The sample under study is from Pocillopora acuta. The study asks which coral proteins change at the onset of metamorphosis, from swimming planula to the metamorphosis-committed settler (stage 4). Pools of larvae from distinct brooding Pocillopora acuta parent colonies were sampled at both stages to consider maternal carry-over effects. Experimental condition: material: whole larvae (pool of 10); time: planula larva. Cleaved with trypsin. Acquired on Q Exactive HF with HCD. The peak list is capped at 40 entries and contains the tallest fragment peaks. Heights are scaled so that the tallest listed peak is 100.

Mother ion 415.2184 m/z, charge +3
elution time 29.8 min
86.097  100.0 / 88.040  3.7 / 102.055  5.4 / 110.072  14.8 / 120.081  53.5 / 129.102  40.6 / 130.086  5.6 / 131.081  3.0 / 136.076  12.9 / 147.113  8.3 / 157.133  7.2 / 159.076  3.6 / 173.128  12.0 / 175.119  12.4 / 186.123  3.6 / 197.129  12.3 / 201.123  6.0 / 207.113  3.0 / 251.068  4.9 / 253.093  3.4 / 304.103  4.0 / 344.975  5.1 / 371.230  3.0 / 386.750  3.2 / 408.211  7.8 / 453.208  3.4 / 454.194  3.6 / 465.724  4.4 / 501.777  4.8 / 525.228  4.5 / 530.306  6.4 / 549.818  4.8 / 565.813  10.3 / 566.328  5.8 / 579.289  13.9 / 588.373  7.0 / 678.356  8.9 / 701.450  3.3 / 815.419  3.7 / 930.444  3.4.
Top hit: ISLDHVFQER
Confidence in the match: confident, 99%
Modified residues: none
Mass error: -1.9 ppm
Share of listed intensity explained: 60%
Backbone bonds with an ion: 6 of 9
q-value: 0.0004
Measured neutral mass: 1242.633 Da
Fragment matches:
86.097  100.0 (immonium L/I) / 88.040  3.7 (immonium D) / 102.055  5.4 (immonium E) / 110.072  14.8 (immonium H) / 120.081  53.5 (immonium F) / 129.102  40.6 (?) / 130.086  5.6 (?) / 131.081  3.0 (?) / 136.076  12.9 (?) / 147.113  8.3 (?) / 157.133  7.2 (?) / 159.076  3.6 (?) / 173.128  12.0 (a2+) / 175.119  12.4 (y1+) / 186.123  3.6 (?) / 197.129  12.3 (?) / 201.123  6.0 (b2+) / 207.113  3.0 (?) / 251.068  4.9 (?) / 253.093  3.4 (internal DH) / 304.103  4.0 (?) / 344.975  5.1 (?) / 371.230  3.0 (?) / 386.750  3.2 (?) / 408.211  7.8 (y6++) / 453.208  3.4 (internal SLDH) / 454.194  3.6 (?) / 465.724  4.4 (y7++) / 501.777  4.8 (?) / 525.228  4.5 (?) / 530.306  6.4 (?) / 549.818  4.8 (?) / 565.813  10.3 (?) / 566.328  5.8 (?) / 579.289  13.9 (y4+) / 588.373  7.0 (?) / 678.356  8.9 (y5+) / 701.450  3.3 (?) / 815.419  3.7 (y6+) / 930.444  3.4 (y7+).